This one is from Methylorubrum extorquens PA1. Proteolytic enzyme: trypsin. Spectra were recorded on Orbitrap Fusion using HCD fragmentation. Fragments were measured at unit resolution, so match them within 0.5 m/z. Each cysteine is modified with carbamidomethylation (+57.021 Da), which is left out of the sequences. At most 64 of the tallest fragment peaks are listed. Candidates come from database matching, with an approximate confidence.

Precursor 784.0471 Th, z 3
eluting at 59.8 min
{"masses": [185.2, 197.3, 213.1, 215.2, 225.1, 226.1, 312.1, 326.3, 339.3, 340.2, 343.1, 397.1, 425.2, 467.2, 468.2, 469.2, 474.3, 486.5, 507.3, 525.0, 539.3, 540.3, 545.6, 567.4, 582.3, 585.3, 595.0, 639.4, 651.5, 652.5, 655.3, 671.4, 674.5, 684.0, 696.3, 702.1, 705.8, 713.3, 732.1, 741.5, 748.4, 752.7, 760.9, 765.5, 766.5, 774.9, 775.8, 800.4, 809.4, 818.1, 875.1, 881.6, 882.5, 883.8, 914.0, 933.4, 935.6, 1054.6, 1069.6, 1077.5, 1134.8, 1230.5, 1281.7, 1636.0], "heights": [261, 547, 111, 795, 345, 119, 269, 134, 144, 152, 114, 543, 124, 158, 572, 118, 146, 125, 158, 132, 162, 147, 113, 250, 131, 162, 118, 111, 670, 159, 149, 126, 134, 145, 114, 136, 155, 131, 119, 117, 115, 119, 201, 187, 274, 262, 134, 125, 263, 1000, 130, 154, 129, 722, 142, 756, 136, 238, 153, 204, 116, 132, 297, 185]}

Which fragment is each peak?
y2	312.1
y3	425.2
y5	651.5
y5++	326.3
y6	765.5
y10	1134.8
y11	1281.7
y12++	705.8
y14++	818.1
y15++	883.8
y19++	1054.6
y20+++	741.5
b5	486.5
b6	585.3
b10	1069.6
y6-NH3	748.4
b2-H2O	225.1
b3-H2O	340.2
b4-H2O	397.1
b5-H2O	468.2
b6-H2O	567.4
a2	215.2
y8 or y16++	933.4
b5-H2O M+1	469.2

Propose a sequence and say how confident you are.
EIDGAVMPQQFSNPANPEIHR (0.99)

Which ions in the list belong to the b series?
b5, b6 and b10.

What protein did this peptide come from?
cysteine synthase (BK022_11395, A0A1S1P688), residues 152 to 172; number of other genes with the same peptide: 1.